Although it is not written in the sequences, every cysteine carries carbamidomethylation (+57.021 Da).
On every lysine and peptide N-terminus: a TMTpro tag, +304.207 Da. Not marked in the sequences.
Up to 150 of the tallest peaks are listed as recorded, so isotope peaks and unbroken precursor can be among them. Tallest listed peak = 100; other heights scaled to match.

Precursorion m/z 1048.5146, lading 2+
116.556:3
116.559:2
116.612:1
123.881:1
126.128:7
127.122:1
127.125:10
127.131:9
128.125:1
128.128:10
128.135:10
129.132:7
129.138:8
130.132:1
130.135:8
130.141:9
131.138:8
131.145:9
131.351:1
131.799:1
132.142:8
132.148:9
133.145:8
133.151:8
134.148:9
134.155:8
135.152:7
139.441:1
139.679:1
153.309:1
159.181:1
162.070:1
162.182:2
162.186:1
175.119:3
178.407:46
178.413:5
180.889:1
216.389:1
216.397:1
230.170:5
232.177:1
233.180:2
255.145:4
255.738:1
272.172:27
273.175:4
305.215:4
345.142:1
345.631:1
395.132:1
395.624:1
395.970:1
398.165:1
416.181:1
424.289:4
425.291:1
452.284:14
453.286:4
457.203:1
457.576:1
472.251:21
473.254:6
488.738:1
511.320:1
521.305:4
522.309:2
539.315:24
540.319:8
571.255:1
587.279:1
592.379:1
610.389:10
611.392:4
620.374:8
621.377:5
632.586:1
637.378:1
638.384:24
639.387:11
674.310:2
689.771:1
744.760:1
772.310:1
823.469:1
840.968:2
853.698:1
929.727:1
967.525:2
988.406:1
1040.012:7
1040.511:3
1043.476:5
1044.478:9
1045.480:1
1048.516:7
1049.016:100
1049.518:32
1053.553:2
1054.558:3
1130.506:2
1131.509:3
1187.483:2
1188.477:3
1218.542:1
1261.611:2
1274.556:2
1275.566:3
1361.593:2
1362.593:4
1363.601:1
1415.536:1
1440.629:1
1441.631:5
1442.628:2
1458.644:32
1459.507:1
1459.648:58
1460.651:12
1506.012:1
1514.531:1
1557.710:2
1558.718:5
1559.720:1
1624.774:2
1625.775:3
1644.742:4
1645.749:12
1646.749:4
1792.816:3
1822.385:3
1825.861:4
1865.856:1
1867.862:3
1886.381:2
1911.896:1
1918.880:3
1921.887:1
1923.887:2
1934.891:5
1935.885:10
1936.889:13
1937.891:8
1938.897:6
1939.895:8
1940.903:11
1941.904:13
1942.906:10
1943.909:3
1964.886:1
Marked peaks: 126.128 tag reporter, 127.122 tag reporter, 127.125 tag reporter, 127.131 tag reporter, 128.125 tag reporter, 128.128 tag reporter, 128.135 tag reporter, 129.132 tag reporter, 129.138 tag reporter, 130.132 tag reporter, 130.135 tag reporter, 130.141 tag reporter, 131.138 tag reporter, 131.145 tag reporter, 132.142 tag reporter, 132.148 tag reporter, 133.145 tag reporter, 133.151 tag reporter, 134.148 tag reporter, 134.155 tag reporter, 135.152 tag reporter, 175.119 y1, 255.145 y2-NH3, 272.172 y2, 273.175 y2 M+1, 305.215 whole tag, 424.289 a1, 425.291 a1 M+1, 452.284 b1, 453.286 b1 M+1, 457.203 internal-PGSQS, 472.251 y4, 473.254 y4 M+1, 511.320 a2, 521.305 b2-H2O, 522.309 b2-H2O M+1, 539.315 b2, 540.319 b2 M+1, 587.279 y5, 610.389 a3, 611.392 a3 M+1, 620.374 b3-H2O, 621.377 b3-H2O M+1, 638.384 b3, 639.387 b3 M+1, 674.310 y6, 1043.476 y10, 1048.516 precursor(2+), 1053.553 b8, 1130.506 y11, 1274.556 y13, 1275.566 y13 M+1, 1361.593 y14, 1440.629 y15-H2O, 1441.631 y15-NH3, 1442.628 y15-NH3 M+1, 1458.644 y15, 1557.710 y16, 1624.774 b14, 1625.775 b14 M+1, 1644.742 y17
Top candidate: FSVPSGSSPGSQSDAEPR
Conf.: very strong
Formula: C82[13C]7H139N23[15N]2O33 | Calculated mass: 2095.0143 Da | Bonds covered: 12 of 17 | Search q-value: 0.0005 | From protein: Centrosomal protein of 192 kDa (CEP192, Q8TEP8) | Residues: 69-86 | Neutral mass: 2095.015 Da | Residues whose order the peaks leave open: G6-S7, P9-Q12, A15-E16

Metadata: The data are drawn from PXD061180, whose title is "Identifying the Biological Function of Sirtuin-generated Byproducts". The sample derives from Homo sapiens. Recorded for this sample: strain: HCT116; material: cell lysate; extract: soluble fraction after 48-58 °C heat gradient; multiplexed treatments: water control, O-acetyl-ADP-ribose, ADP-ribose, nicotinamide, NAD, AMP (1 mM each). The proteins underwent trypsin digestion. Which instrument and fragmentation? Orbitrap Fusion Lumos and HCD.